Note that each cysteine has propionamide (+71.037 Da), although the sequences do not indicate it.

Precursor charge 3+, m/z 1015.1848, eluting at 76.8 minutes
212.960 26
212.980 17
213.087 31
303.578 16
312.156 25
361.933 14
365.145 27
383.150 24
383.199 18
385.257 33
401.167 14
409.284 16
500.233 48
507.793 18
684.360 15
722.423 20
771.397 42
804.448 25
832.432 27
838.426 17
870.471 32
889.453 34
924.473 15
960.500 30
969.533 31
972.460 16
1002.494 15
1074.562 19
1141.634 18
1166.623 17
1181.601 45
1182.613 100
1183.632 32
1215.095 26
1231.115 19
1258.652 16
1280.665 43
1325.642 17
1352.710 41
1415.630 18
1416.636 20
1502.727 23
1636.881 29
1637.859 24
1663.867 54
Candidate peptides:
* IGPSEVENALMEHPAVVETAVVSSPDPIR: 90%
PTMs: none
Measured neutral mass: 3042.533 Da
Order not fixed by the main ion series: I1-E5, N8-H13, P14-E18, S24-D26, P27-R29
Annotation: 385.257 (y(3) +PIR) | 684.360 (y(6) +SPD) | 771.397 (y(7) +S) | 870.471 (y(8) +V) | 969.533 (y(9) +V) | 1141.634 (y(11) +TA) | 1636.881 (y(16)) | 1166.623 (y(22)^2) | 1231.115 (y(23)^2 +E) | 1280.665 (y(24)^2 +V) | 1002.494 (b(19)^2) | 1352.710 (y(13)-NH3) | 1215.095 (b(24)-H2O^2)

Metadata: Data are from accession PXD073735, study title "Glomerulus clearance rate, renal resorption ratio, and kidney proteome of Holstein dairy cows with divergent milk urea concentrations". Organism: Bos taurus. The study asks why Holstein dairy cows with high milk urea concentrations have lower renal clearance of urea, uric acid and creatinine. It compares renal clearance and the kidney cortex and medulla proteome of 9 high-milk-urea cows with 9 low-milk-urea cows kept on the same diet. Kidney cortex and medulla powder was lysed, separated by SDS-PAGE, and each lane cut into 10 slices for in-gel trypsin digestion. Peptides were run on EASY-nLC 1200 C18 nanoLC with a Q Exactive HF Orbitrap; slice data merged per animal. Recorded for this sample: strain: German Holstein; material: kidney cortex and medulla; medium: total mixed ration, 15% crude protein. The proteins underwent trypsin digestion. What were the spectra measured on? Q Exactive HF.